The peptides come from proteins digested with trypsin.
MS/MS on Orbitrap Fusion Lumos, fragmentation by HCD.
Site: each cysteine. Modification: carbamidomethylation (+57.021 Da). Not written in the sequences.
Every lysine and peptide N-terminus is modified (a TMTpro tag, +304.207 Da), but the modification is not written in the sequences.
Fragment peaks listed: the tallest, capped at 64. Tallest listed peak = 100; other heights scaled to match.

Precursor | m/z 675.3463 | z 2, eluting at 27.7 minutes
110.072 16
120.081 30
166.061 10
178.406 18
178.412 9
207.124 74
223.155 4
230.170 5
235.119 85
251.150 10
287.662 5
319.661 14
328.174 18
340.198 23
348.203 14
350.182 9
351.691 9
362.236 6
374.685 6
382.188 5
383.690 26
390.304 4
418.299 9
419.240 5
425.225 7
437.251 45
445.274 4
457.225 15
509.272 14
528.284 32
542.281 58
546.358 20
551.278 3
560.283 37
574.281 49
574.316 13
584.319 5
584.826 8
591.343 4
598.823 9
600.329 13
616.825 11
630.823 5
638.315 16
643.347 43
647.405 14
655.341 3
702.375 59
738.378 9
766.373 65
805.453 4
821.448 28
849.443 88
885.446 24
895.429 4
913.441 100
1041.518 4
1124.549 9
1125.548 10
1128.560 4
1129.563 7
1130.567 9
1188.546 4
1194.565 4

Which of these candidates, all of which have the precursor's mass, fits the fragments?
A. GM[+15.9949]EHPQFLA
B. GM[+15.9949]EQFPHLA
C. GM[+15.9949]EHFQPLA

Answer B: GM[+15.9949]EQFPHLA.

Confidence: firm
Fragment matches:
- y3, 340.20
- y4, 437.25
- y5, 584.32
- b1, 362.24
- b2, 509.27
- b3, 638.32
- b4, 766.37
- b5, 913.44
- b7²⁺, 574.28
- b8²⁺, 630.82
- y4-H2O, 419.24
- b2-CH4SO, 445.27
- b3-CH4SO, 574.32
- b4-CH4SO, 702.38
- b5-CH4SO, 849.44
- b5-H2O, 895.43
- a4, 738.38
- a5, 885.45
- parent-CH4SO²⁺, 643.35
- internal PHL, 348.20
- internal FPH, 382.19
- imm. H, 110.07
- imm. F, 120.08